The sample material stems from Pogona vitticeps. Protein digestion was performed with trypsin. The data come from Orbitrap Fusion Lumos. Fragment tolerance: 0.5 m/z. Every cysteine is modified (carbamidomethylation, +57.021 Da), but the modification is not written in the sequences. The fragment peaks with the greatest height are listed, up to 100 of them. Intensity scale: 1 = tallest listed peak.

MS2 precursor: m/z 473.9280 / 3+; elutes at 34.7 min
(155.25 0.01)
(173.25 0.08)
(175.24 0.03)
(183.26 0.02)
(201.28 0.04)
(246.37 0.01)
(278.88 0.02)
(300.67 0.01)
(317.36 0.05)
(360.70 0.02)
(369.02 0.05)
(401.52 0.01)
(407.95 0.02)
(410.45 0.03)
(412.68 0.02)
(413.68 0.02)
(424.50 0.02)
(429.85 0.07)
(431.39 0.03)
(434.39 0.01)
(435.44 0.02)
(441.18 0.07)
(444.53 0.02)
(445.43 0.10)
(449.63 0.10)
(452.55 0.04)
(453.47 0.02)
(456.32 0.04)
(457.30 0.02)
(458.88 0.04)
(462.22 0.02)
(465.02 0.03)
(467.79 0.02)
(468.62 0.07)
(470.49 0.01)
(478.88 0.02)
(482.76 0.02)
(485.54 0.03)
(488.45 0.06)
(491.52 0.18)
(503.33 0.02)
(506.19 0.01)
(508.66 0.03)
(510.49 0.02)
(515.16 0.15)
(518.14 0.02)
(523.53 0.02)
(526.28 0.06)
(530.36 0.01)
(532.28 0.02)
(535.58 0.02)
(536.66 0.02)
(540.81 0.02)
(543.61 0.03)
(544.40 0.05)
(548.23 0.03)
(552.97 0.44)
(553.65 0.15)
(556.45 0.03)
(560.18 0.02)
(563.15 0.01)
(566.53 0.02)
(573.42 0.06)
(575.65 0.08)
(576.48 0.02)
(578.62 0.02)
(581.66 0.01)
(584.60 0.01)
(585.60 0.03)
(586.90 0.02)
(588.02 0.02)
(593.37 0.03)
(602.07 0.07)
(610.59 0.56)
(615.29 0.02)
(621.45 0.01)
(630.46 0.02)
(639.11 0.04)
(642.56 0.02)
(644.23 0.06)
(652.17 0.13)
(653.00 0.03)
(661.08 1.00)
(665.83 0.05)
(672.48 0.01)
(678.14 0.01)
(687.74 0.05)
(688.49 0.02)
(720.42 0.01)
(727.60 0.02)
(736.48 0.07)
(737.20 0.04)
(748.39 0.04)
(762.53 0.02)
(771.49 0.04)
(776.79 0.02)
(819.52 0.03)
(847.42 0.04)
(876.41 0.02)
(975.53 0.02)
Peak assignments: a2 = 173.25, y1 = 175.24, b2 = 201.28, y3 = 317.36, b7^2 = 424.50, y4 = 445.43, y10^2 = 610.59, y11-H2O^2 = 652.17, y11^2 = 661.08, b6 = 748.39, y7 = 819.52, b7 = 847.42
Putative IDs:
1. VTDERFVQKAAR - confident, 99%
Mods: none
Molecular formula: C61H102N20O19
Theoretical neutral mass: 1418.7630 Da
Mass error: -0.6 ppm
Intensity explained: 38%
Cleavages seen: 8 of 11
Measured neutral mass: 1418.762 Da